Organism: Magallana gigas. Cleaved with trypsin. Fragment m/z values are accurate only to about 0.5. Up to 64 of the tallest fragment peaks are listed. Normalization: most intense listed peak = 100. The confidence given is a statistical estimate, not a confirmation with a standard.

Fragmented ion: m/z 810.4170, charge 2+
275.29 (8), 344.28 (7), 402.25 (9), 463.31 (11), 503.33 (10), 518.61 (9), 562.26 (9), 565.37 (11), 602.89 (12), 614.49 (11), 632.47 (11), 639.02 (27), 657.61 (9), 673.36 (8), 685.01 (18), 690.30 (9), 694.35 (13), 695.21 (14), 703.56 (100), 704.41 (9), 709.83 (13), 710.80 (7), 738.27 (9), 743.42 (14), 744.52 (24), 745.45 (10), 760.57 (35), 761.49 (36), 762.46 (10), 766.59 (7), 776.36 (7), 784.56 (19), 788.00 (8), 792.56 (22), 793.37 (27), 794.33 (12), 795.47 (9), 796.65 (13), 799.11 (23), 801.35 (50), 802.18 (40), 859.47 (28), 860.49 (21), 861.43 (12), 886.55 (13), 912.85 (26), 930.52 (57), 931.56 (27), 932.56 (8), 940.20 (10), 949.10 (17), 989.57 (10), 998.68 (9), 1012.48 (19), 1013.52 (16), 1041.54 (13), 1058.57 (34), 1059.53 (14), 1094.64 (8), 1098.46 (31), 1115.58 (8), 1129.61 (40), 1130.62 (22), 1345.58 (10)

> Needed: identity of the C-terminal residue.
Lysine, K.

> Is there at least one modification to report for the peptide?
No.

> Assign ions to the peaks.
275.29: y2 | 344.28: b3 | 463.31: a4 | 503.33: y4 | 562.26: b5 | 565.37: y10^2 | 632.47: y5 | 639.02: y11^2 | 673.36: b6-NH3 | 690.30: b6 | 703.56: y12^2 | 743.42: y6-NH3 or b7-H2O | 760.57: y6 | 801.35: precursor-H2O^2 | 859.47: y7 | 930.52: y8 | 931.56: y8 M+1 | 1041.54: y9-NH3 | 1058.57: y9 | 1059.53: y9 M+1 | 1129.61: y10 | 1130.62: y10 M+1 | 1345.58: b12

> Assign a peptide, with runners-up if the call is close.
VDEFAQAVQEVEKK
Estimated probability: 99%
Runners-up: none

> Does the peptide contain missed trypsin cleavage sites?
It contains 1, located after K13.